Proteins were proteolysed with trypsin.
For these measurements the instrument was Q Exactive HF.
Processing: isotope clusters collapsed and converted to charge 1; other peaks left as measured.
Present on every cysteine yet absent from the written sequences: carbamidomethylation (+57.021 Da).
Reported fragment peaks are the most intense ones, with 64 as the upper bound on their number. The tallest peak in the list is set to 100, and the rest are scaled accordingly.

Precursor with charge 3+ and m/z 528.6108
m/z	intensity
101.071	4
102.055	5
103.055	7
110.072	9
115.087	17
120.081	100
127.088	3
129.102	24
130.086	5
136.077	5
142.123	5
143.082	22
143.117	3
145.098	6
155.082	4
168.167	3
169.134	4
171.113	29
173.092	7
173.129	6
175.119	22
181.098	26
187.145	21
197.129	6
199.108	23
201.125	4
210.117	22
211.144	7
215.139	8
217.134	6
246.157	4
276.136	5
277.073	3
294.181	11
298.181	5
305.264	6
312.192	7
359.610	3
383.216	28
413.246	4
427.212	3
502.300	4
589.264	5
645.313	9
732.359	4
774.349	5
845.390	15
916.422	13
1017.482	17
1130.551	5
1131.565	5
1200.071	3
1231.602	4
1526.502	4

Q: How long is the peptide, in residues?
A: The peptide has 15 residues.

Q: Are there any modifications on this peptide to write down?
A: No, nothing to report.

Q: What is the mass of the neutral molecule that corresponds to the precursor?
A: Take the m/z, subtract 1.00728, multiply what remains by 3, and you get 1582.811 Da.

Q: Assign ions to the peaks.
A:
imm F	120.08
PT-CO internal	171.11
y3	383.22
PT-H2O internal	181.10
PT internal	199.11
b2	143.08
y1	175.12
TL-CO internal	187.15
y9	1017.48
a2	115.09
y7	845.39
y8	916.42
IPT-H2O internal	294.18
y5	645.31
imm H	110.07
TL internal	215.14
IPT internal	312.19
TA internal	173.09
IP internal	211.14
TL-H2O internal	197.13
TA-CO internal	145.10
y6	774.35
imm E	102.06
y10	1130.55
y11	1231.60
TA-H2O internal	155.08
y2	246.16

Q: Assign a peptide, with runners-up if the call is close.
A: AAIPTLTAAEFDHAR
P(correct): 0.99

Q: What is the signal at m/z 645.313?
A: The annotation at m/z 645.313 is y5, which stands for the last 5 residues (FDHAR), charge 1+.

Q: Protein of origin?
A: Nitrite reductase (nirS, Q0JYW5), residues 37 to 51.

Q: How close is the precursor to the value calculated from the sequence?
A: Referenced to the computed m/z of 528.6107, the error is +0.1 ppm.

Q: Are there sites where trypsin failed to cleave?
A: Count: 0.